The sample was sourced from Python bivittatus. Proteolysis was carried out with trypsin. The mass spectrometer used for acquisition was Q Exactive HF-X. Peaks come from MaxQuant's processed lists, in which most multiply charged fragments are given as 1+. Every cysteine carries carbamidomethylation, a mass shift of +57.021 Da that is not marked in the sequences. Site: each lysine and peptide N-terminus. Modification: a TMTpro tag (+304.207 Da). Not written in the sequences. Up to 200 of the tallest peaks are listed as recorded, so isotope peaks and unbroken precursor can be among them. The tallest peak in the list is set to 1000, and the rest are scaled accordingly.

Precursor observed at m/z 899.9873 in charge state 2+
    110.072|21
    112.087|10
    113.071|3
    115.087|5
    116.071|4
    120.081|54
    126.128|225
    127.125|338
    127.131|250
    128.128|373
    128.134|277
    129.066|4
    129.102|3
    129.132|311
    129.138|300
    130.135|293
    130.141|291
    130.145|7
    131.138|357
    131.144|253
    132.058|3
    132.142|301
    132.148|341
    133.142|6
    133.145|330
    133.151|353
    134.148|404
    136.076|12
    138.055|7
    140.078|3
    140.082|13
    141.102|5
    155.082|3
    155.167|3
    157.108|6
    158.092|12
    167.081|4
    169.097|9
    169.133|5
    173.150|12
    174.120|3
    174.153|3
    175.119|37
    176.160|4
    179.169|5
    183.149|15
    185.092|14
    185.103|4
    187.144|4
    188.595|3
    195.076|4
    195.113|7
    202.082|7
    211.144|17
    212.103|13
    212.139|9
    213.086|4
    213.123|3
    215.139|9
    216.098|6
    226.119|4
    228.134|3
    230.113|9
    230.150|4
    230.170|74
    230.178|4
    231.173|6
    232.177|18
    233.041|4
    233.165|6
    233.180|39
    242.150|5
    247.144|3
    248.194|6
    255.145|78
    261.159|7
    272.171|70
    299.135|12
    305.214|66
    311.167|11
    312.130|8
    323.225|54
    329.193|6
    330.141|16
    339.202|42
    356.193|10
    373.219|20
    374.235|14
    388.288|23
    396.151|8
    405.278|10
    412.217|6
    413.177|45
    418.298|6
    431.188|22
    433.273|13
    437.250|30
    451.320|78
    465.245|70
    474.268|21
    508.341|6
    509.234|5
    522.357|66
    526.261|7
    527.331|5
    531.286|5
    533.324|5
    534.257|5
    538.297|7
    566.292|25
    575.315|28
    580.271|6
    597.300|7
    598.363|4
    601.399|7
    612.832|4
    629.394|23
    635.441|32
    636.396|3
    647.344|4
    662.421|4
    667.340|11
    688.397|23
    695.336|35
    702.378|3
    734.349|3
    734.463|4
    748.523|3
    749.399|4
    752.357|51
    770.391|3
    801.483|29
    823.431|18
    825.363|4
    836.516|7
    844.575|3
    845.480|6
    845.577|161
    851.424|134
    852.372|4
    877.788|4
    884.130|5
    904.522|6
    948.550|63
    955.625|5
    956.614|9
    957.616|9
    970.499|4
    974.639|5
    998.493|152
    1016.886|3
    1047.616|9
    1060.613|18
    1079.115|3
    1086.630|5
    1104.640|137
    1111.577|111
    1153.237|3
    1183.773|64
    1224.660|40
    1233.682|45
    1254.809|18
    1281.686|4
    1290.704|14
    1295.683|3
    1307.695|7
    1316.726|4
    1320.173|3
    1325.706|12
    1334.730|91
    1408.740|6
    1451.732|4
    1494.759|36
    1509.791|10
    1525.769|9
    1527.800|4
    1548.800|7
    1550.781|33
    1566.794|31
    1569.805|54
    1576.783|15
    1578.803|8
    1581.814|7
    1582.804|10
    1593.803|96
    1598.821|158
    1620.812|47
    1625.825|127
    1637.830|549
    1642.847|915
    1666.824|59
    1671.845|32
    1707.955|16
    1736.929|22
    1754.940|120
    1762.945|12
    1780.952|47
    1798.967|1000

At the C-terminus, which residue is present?
R (arginine).

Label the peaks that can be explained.
R-NH3 immonium: 112.087
F immonium: 120.081
reporter: 126.128
reporter: 127.125
reporter: 127.131
reporter: 128.128
reporter: 128.134
reporter: 129.132
reporter: 129.138
reporter: 130.135
reporter: 130.141
reporter: 130.145
reporter: 131.138
reporter: 131.144
reporter: 132.142
reporter: 132.148
reporter: 133.142
reporter: 133.145
reporter: 133.151
reporter: 134.148
y1-H2O: 157.108
y1-NH3: 158.092
y1: 175.119
y2-NH3: 255.145
y2: 272.171
whole tag: 305.214
y3-NH3: 356.193
y3: 373.219
a1: 437.250
b1: 465.245
y4: 474.268
a2: 538.297
b2: 566.292
y5: 575.315
a3: 667.340
y6: 688.397
b3: 695.336
b4-H2O: 734.349
b4: 752.357
y7: 801.483
a5: 823.431
b5: 851.424
y8: 948.550
a6: 970.499
b6: 998.493
y9: 1047.616
y10-H2O: 1086.630
y10: 1104.640
b7: 1111.577
b8: 1224.660
y11: 1233.682
b9-H2O: 1307.695
y12-H2O: 1316.726
b9: 1325.706
y12: 1334.730
b10-H2O: 1408.740
b11-H2O: 1509.791
b11: 1527.800
p: 1798.967

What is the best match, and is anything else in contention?
1) CTEGVFLLTTTPR (0.99)

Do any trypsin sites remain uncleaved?
No, none.

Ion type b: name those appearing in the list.
b1, b2, b3, b4, b5, b6, b7, b8, b9 and b11.